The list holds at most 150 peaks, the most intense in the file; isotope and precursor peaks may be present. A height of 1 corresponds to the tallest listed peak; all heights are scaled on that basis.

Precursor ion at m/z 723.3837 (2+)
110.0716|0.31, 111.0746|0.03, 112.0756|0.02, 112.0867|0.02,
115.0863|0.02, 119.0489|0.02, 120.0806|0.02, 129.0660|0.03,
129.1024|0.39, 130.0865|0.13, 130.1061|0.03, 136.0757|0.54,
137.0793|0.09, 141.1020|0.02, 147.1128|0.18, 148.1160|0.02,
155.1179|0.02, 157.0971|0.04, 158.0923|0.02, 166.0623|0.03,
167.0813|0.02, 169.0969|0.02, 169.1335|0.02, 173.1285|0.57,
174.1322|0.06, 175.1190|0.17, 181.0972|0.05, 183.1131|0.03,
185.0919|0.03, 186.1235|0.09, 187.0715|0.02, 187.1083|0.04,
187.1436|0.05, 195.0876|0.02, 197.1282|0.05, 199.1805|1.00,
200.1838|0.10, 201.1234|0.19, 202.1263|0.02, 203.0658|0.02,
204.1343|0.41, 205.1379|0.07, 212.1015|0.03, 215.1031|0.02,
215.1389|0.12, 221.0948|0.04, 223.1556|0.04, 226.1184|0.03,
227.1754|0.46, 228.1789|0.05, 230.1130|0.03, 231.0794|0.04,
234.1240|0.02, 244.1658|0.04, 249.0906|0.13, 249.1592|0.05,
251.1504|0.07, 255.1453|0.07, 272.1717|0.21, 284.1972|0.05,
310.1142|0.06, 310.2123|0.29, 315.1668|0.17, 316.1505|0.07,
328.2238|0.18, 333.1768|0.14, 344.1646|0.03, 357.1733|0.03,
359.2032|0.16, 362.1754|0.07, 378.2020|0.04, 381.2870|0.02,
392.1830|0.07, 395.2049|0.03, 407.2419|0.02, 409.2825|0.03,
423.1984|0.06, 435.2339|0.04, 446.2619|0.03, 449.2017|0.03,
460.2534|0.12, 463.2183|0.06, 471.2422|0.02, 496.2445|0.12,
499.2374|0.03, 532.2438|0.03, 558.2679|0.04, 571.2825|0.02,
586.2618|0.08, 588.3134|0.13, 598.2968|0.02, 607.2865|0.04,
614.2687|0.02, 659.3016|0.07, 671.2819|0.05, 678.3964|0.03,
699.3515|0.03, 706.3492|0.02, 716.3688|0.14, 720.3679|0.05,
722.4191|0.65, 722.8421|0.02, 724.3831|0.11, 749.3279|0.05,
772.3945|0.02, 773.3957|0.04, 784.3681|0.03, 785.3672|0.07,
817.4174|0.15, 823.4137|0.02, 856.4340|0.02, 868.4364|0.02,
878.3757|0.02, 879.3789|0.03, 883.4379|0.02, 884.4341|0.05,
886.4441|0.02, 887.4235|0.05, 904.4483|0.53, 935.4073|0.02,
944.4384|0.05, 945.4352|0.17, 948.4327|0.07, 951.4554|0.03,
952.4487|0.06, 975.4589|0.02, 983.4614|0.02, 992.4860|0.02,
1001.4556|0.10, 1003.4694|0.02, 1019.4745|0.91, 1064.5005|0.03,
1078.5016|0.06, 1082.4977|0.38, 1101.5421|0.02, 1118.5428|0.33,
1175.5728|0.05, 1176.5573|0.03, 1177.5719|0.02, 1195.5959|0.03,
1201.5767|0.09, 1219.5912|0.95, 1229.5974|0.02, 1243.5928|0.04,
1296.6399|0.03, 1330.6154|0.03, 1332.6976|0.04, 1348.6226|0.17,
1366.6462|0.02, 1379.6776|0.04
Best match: IITVDSTQQTSPR
Confidence in the match: secure, 99%
Mods: none
Formula: C60H104N18O23
Precursor error: +0.5 ppm
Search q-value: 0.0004
Order not fixed by the main ion series: none
Fragment matches:
a(2)	199.18
y(11)	1219.59
y(9)	1019.47
TV-CO internal	173.13
y(8)	904.45
b(2)	227.18
y(10)	1118.54
b(3)-H2O	310.21
y(2)	272.17
TV internal	201.12
b(3)	328.22
y(1)	175.12
y(3)	359.20
y(7)	817.42
y(6)	716.37
y(5)	588.31
y(4)	460.25
IT internal	215.14
y(9)-H2O	1001.46
a(2) 13C	200.18
y(11)-H2O	1201.58
TVD internal	316.15
y(2)-NH3	255.15
TV-CO internal 13C	174.13
y(8)-NH3	887.42
IT-CO internal	187.14
b(2) 13C	228.18
IT-H2O internal	197.13
VD-CO internal	187.11
SP-CO internal	157.10
SP internal	185.09
TQ internal	230.11
TV-H2O internal	183.11
b(4)-H2O	409.28
TQ-H2O internal	212.10
y(5)-NH3	571.28
y(8)-H2O	886.44
y(1)-NH3	158.09
VD internal	215.10
imm(R-NH3)	112.09
TV internal 13C	202.13
DS internal	203.07
SP-H2O internal	167.08

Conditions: The study covers Spodoptera frugiperda and Trichoplusia ni. Sample details: strain: Sf21; material: cells; extract: tryptic peptides, high pH reversed-phase prefractionated; method: MaxQuant Andromeda peak list, HCD FTMS. Digestion of the proteins employed trypsin. The peak lists were processed by MaxQuant, which moves fragments of known charge to their 1+ m/z.